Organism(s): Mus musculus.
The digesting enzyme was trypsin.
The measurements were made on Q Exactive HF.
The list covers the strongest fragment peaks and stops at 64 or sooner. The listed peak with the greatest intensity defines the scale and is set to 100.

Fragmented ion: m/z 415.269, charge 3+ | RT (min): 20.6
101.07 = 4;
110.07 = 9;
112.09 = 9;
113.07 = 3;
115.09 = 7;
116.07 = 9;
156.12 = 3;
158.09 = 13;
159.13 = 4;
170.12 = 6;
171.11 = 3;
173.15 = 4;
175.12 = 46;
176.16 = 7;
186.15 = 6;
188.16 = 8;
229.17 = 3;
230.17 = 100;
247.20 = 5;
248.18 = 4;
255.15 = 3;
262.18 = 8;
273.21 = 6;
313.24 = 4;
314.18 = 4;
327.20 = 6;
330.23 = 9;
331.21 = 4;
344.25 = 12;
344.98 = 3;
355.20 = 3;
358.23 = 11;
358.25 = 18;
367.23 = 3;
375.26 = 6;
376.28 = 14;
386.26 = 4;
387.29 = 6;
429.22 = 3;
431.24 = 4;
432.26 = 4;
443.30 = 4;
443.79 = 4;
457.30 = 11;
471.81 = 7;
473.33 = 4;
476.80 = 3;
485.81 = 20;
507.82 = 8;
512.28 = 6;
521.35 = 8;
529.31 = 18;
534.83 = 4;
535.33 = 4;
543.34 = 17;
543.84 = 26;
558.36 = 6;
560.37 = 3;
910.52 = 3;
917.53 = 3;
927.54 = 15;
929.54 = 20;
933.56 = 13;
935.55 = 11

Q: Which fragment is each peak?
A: 230.17 = tag ion | 175.12 = y1 | 485.81 = b5^2 | 529.31 = y5 | 358.25 = b2^2 | 158.09 = y1-17 | 358.23 = b1 | 457.30 = b4^2 | 330.23 = a1 | 112.09 = immonium R-17 | 512.28 = y5-17 | 101.07 = immonium Q | 443.79 = y6^2 | 314.18 = y3-17 | 432.26 = y4 | 331.21 = y3 | 355.20 = internal PTGV | 476.80 = b5-18^2

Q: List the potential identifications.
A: [TMT6plex]-QK[TMT6plex]PTGVR
Confidence: 0.99
Close rivals: none close

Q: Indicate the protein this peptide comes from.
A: Phosphatidylinositol 3,4,5-trisphosphate 5-phosphatase 2 (Inppl1, Q6P549), residues 677 to 683.